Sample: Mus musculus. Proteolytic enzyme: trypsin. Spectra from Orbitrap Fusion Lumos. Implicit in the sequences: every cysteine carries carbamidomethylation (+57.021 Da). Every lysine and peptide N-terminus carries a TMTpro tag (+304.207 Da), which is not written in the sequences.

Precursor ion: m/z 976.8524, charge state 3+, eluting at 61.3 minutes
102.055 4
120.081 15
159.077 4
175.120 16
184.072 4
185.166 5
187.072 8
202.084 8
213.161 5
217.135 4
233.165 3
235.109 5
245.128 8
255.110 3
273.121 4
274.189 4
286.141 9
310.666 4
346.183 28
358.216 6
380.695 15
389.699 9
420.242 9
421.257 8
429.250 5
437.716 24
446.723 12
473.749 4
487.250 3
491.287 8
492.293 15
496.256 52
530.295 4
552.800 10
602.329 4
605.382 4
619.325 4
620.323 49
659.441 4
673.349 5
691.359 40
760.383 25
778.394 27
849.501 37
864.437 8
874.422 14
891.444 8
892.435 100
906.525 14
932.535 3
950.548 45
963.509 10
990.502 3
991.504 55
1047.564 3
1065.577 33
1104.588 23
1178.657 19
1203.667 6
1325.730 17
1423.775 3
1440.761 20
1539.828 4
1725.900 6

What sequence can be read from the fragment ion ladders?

Taking the precursor at m/z 976.8524 with its charge of 3+, we get a neutral mass of 2927.535 Da.

y series, C-terminal end first, starting from the mass of water plus a proton (19.018):
y1 175.120: +156.102 = R
y2 274.189: +99.069 = V
y3 421.257: +147.068 = F
y4 492.293: +71.036 = A
y5 605.382: +113.089 = L/I
y7 849.501: +244.119 = a mass that would fit F + P, or L/I + M
y8 950.548: +101.047 = T
y9 1065.577: +115.029 = D
y10 1178.657: +113.080 = L/I
y11 1325.730: +147.073 = F
y12 1440.761: +115.031 = D
y13 1539.828: +99.067 = V
y(n) 1725.900: +186.072 = a mass that would fit W, or A + D, or E + G
The last y ion falls 1202.64 short of MH+, which corresponds to an unresolved gap

The b-ion series, read from the N-terminus, with a start of 1.007 (one proton):
b1 420.242: +419.235 = D with the terminal +304.21
b3 620.323: +200.081 = a mass that would fit A + E
b4 691.359: +71.036 = A
b5 778.394: +87.035 = S
b6 892.435: +114.041 = N
b7 991.504: +99.069 = V
b8 1104.588: +113.084 = L/I
b9 1203.667: +99.079 = V

Together the steps give D<gap 200.081>ASNVLV<gap 186.072>VDFLDT<gap 244.119>LAFVR, with each open stretch written as its mass. L stands for leucine or isoleucine, which have the same mass.

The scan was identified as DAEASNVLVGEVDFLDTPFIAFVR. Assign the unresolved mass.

200.081 = AE (calculated 200.080)
186.072 = GE (calculated 186.064)
244.119 = PF (calculated 244.121)
The peptide's calculated mass is 2927.524 Da.

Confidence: confident
Fragment assignments: 102.055: E immonium | 120.081: F immonium | 159.077: internal AS | 175.120: y1 | 184.072: internal SN-H2O | 185.166: internal VL-CO | 187.072: internal GE | 202.084: internal SN | 213.161: internal VL | 217.135: internal PF-CO | 245.128: internal PF | 255.110: internal ASN-H2O | 273.121: internal ASN | 274.189: y2 | 286.141: internal VGE | 358.216: internal PFI | 420.242: b1 | 421.257: y3 | 429.250: internal PFIA | 492.293: y4 | 605.382: y5 | 620.323: b3 | 673.349: b4-H2O | 691.359: b4 | 760.383: b5-H2O | 778.394: b5 | 849.501: y7 | 864.437: a6 | 874.422: b6-H2O | 892.435: b6 | 932.535: y8-H2O | 950.548: y8 | 963.509: a7 | 991.504: b7 | 1047.564: y9-H2O | 1065.577: y9 | 1104.588: b8 | 1178.657: y10 | 1203.667: b9 | 1325.730: y11 | 1440.761: y12 | 1539.828: y13 | 1725.900: y15